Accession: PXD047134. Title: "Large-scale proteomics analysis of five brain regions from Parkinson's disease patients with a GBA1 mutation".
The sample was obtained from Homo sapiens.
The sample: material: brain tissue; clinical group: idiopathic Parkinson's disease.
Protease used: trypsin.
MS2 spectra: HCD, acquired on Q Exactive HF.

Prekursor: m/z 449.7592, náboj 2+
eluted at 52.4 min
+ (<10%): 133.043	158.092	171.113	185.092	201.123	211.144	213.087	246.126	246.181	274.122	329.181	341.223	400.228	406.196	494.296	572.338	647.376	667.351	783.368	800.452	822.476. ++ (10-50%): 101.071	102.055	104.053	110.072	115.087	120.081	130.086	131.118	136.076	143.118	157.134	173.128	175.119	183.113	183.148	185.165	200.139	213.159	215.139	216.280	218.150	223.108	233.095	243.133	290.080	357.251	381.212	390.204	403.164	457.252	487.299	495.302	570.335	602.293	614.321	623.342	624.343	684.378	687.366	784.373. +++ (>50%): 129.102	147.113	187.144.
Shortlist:
- TINLGPQR (0.99)
PTMs: none
Bonds covered: 5 of 7
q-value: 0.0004
From protein: Phosphatidylinositol 4-phosphate 5-kinase-like protein 1 (PIP5KL1, Q5T9C9)
Protein's organism: Homo sapiens
Observed mass: 897.504 Da
Fragment matches:
187.144 → a2
684.378 → y6
175.119 → y1
457.252 → y4
215.139 → b2
101.071 → imm(Q)
570.335 → y5
158.092 → y1-NH3
329.181 → b3
667.351 → y6-NH3
400.228 → y3
Probable second peptide in the scan: LC(cam)ELYAK (2+), giving y1 147.113, y2 218.150, b2 274.122, y3 381.212, b3 403.164, y4 494.296, y5 623.342, y6 783.368